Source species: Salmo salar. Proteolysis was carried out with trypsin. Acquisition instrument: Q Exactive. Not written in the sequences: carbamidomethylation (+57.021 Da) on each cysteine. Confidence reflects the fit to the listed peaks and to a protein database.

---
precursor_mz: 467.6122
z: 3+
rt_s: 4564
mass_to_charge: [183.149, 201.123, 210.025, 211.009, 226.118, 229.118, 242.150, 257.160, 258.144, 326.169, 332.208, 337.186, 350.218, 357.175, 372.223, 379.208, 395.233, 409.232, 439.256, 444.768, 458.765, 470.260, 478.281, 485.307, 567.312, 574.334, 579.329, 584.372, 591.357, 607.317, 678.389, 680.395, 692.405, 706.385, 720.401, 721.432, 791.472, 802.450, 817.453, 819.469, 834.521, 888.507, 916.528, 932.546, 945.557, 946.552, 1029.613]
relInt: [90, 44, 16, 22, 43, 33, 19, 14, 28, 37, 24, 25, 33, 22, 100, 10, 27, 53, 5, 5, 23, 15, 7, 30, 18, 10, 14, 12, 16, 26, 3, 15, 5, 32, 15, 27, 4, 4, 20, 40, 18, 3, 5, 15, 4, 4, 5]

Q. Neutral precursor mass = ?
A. It comes to 1399.815 Da, via (m/z − 1.00728) × 3.

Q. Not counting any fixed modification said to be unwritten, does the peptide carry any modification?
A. Negative.

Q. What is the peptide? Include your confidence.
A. PLDIQLHVLPQK (very strong)

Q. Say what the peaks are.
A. 372.223 y(3) +PQK; 485.307 y(4) +L; 584.372 y(5) +V; 721.432 y(6) +H; 834.521 y(7) +L; 326.169 b(3) +PLD; 439.256 b(4) +I; 567.312 b(5) +Q; 680.395 b(6) +L; 817.453 b(7) +H; 409.232 b(7)(2+); 916.528 b(8) +V; 458.765 b(8)(2+); 1029.613 b(9) +L; 257.160 y(2)-H2O; 258.144 y(2)-NH3; 945.557 y(8)-NH3; 183.149 a(2); 201.123 int(LD-CO); 226.118 int(PQ); 229.118 int(LD); 242.150 int(IQ); 350.218 int(LHV); 357.175 int(DIQ); 379.208 int(QLH); 470.260 int(LDIQ); 946.552 y(8)-NH3 isotope

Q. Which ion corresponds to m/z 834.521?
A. The ion y(7) accounts for m/z 834.521: the last 7 residues (LHVLPQK), charge 1+.